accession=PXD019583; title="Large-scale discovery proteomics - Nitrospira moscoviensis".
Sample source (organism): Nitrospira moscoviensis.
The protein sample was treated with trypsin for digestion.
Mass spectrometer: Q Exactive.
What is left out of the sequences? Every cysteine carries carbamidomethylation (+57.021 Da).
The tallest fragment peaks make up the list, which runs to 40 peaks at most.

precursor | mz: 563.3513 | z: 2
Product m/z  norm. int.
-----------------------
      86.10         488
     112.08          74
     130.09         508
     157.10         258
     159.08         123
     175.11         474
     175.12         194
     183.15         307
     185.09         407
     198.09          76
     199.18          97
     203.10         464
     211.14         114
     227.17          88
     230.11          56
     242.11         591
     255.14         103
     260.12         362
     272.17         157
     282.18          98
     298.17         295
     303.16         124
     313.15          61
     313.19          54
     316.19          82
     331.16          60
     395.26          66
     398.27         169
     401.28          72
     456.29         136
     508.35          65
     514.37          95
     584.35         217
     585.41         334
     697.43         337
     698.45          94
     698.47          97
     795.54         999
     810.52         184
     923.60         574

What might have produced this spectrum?
TTLLLQALPR, confident, 99%

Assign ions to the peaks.
923.60 -> y8, 86.10 -> imm(L/I), 175.11 -> a2, 203.10 -> b2, 185.09 -> b2-H2O, 697.43 -> y6, 183.15 -> internal-LP-CO, 298.17 -> b3-H2O, 584.35 -> y5, 175.12 -> y1, 810.52 -> y7, 272.17 -> y2, 456.29 -> y4, 211.14 -> internal-LP, 255.14 -> y2-NH3, 282.18 -> internal-ALP, 199.18 -> internal-LL-CO, 227.17 -> internal-LL, 316.19 -> b3, 313.19 -> internal-LQA
Probably co-isolated: TTGAPIALLIR, charge 2, m/z 563.35; its peaks: 260.12 -> b3, 331.16 -> b4, 401.28 -> y3, 514.37 -> y4, 795.54 -> y7